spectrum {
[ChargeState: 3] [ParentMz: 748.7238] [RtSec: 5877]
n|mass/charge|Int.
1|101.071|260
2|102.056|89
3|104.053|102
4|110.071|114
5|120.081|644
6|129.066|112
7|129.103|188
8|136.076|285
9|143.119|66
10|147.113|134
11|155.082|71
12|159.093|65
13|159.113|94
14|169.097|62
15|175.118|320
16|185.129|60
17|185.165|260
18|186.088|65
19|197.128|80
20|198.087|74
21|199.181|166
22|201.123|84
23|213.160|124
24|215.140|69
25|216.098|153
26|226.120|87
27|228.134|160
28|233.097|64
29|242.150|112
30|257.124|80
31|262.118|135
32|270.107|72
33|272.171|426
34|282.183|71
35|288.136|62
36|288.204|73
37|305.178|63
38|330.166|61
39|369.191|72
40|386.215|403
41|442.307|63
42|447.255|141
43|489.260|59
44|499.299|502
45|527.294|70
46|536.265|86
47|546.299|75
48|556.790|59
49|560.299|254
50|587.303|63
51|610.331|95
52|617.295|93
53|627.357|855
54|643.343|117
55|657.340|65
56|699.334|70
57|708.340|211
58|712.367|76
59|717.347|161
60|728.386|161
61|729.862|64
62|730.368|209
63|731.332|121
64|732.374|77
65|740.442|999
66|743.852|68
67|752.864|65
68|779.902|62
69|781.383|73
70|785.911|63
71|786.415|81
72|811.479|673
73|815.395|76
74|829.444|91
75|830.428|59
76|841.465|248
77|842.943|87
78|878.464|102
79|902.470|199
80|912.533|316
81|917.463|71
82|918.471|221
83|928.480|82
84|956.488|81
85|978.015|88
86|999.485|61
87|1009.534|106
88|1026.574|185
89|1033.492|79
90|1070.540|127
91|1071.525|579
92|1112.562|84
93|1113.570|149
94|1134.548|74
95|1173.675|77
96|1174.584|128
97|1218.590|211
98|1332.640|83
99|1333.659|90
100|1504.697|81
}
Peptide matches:
- AGQFRPALN[Deamidated]DFNTALQINPR (confident)
Calculated mass: 2243.1447 Da
Precursor error: +2.2 ppm
Cleavages seen: 17 of 19
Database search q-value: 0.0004
Neutral mass: 2243.150 Da
Order not fixed by the main ion series: A1-G2, F4-R5
Identified fragments:
a2 101.07
F immonium 120.08
b2 129.07
internal PA 169.10
y1 175.12
internal AL 185.13
internal GQ 186.09
internal NT-H2O 198.09
internal NT 216.10
internal IN 228.13
internal LQ 242.15
b3 257.12
internal FN 262.12
y2 272.17
internal PAL 282.18
y3-NH3 369.19
y3 386.22
internal GQFR 489.26
y4 499.30
b10^2+ 536.27
b5 560.30
y5-NH3 610.33
y5 627.36
b6 657.34
b13-H2O^2+ 708.34
b13^2+ 717.35
b7 728.39
y6 740.44
b14-H2O^2+ 743.85
b14^2+ 752.86
y7 811.48
b8 841.47
y15^2+ 842.94
y8 912.53
b9 956.49
y9-NH3 1009.53
y9 1026.57
b10 1071.53
b11 1218.59
b12 1332.64
b14 1504.70

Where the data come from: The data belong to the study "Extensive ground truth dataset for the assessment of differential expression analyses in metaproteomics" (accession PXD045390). Protease used: trypsin. Instrument: Orbitrap Exploris 480, HCD.